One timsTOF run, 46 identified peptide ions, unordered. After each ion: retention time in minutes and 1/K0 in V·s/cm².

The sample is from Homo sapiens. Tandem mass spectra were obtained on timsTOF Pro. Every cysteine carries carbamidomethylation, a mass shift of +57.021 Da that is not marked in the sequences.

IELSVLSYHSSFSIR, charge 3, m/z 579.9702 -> 1/K0 0.838, RT 72.8 min
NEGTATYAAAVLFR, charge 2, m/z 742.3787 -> 1/K0 1.099, RT 67.1 min
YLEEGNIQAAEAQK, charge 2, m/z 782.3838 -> 1/K0 1.017, RT 39.6 min
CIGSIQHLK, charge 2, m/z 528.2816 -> 1/K0 0.882, RT 26.0 min
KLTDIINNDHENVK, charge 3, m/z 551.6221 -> 1/K0 0.855, RT 36.4 min
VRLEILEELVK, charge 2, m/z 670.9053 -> 1/K0 0.990, RT 77.2 min
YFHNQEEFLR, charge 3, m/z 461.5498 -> 1/K0 0.788, RT 39.0 min
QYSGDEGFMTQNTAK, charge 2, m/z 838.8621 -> 1/K0 1.062, RT 37.7 min
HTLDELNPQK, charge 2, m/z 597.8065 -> 1/K0 0.889, RT 28.8 min
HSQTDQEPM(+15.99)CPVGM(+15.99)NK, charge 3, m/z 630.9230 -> 1/K0 0.814, RT 20.1 min
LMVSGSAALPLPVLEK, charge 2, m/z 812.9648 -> 1/K0 1.064, RT 83.3 min
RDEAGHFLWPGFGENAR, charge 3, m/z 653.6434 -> 1/K0 0.858, RT 58.6 min
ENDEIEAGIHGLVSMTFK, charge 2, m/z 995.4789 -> 1/K0 1.180, RT 85.5 min
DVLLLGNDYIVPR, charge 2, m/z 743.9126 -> 1/K0 1.078, RT 82.8 min
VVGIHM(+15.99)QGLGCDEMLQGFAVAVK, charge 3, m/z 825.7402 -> 1/K0 0.958, RT 74.8 min
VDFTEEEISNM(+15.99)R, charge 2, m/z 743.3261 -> 1/K0 0.987, RT 45.2 min
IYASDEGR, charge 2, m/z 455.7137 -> 1/K0 0.807, RT 15.6 min
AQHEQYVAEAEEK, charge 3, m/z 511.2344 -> 1/K0 0.802, RT 21.5 min
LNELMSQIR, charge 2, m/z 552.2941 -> 1/K0 0.885, RT 47.0 min
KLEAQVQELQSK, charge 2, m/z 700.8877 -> 1/K0 0.992, RT 31.0 min
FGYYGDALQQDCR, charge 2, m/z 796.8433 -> 1/K0 1.042, RT 49.6 min
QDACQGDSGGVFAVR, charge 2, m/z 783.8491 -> 1/K0 1.002, RT 41.7 min
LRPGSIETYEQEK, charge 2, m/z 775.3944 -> 1/K0 1.019, RT 33.3 min
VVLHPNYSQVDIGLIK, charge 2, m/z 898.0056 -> 1/K0 1.161, RT 63.6 min
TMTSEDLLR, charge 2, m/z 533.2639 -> 1/K0 0.860, RT 42.4 min
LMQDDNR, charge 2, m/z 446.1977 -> 1/K0 0.789, RT 8.5 min
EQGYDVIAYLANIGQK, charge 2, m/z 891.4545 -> 1/K0 1.105, RT 90.2 min
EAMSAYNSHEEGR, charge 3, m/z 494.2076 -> 1/K0 0.802, RT 19.2 min
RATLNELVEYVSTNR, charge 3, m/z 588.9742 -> 1/K0 0.897, RT 64.3 min
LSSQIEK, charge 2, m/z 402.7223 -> 1/K0 0.760, RT 16.4 min
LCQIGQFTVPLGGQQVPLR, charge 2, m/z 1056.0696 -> 1/K0 1.209, RT 80.6 min
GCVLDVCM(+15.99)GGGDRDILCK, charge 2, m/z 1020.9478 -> 1/K0 1.202, RT 51.4 min
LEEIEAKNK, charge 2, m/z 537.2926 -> 1/K0 0.890, RT 35.3 min
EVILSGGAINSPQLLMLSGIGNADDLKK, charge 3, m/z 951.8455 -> 1/K0 1.207, RT 90.2 min
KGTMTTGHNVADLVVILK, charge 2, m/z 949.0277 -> 1/K0 1.189, RT 59.6 min
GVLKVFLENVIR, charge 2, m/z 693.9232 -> 1/K0 1.021, RT 78.3 min
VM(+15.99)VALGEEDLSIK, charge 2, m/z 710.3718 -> 1/K0 0.995, RT 62.1 min
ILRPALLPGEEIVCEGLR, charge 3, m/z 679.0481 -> 1/K0 0.885, RT 75.6 min
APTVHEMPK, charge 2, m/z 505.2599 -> 1/K0 0.832, RT 3.8 min
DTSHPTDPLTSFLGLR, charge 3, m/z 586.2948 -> 1/K0 0.824, RT 86.1 min
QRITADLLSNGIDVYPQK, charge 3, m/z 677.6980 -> 1/K0 0.949, RT 60.6 min
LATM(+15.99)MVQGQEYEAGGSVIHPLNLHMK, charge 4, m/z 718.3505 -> 1/K0 0.929, RT 62.4 min
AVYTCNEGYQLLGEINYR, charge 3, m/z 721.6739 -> 1/K0 0.960, RT 74.8 min
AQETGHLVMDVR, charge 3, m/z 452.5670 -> 1/K0 0.773, RT 34.4 min
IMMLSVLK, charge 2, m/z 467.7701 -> 1/K0 0.822, RT 67.1 min
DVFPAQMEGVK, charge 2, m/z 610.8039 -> 1/K0 0.871, RT 54.9 min